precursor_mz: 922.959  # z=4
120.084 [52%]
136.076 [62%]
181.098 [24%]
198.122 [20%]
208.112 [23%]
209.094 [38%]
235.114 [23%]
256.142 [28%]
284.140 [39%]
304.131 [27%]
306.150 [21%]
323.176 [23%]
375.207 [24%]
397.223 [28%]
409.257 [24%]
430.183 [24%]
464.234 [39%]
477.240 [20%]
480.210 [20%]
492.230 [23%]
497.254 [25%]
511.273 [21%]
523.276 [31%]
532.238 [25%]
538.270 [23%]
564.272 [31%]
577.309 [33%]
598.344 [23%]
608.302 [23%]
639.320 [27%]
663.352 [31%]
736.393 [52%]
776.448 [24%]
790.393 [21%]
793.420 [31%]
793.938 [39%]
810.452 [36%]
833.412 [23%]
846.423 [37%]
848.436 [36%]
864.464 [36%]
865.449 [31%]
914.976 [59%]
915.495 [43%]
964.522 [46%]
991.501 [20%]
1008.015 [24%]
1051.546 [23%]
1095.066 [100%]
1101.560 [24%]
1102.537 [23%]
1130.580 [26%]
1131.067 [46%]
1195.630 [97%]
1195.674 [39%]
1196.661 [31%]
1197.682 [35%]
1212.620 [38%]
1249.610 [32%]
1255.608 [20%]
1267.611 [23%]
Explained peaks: y4 = 477.240 | y5 = 564.272 | y6 = 663.352 | y11 = 1195.630 | y14++ = 793.420 | y16++ = 914.976 | y17++ = 964.522 | y18++ = 1008.015 | y19++ = 1051.546 | y20++ = 1095.066 | y21++ = 1130.580 | b3 = 323.176 | b6 = 736.393 | b2-H2O = 208.112 | b2-NH3 = 209.094 | b3-NH3 = 306.150 | b4-NH3 = 492.230 | b7-H2O = 846.423 | b10-H2O = 1101.560 | b10-NH3 = 1102.537 | b11-NH3 = 1249.610 | a2 = 198.122 | internal PWLN = 511.273 | imm. F = 120.084 | imm. Y = 136.076
Ranked matches: {"QPPWLNQPTGFYASSSVQDFSRPPPQLVSTSNR": "90%"}
Theoretical neutral mass: 3687.8070 Da
Share of listed intensity explained: 47%
Cleavages seen: 13 of 32
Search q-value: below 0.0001
Source protein: LIM domain only protein 7 (LMO7, Q8WWI1)
Position in protein: 1524-1556
Organism: Homo sapiens
Order taken from the database: Q1-P3, W4-N6, Q7-Y12, Q18-D19, F20-R22, P23-L27, T30-R33

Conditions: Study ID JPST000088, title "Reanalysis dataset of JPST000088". Species sampled: Homo sapiens. The proteins were cleaved with trypsin. Which instrument? TripleTOF 5600.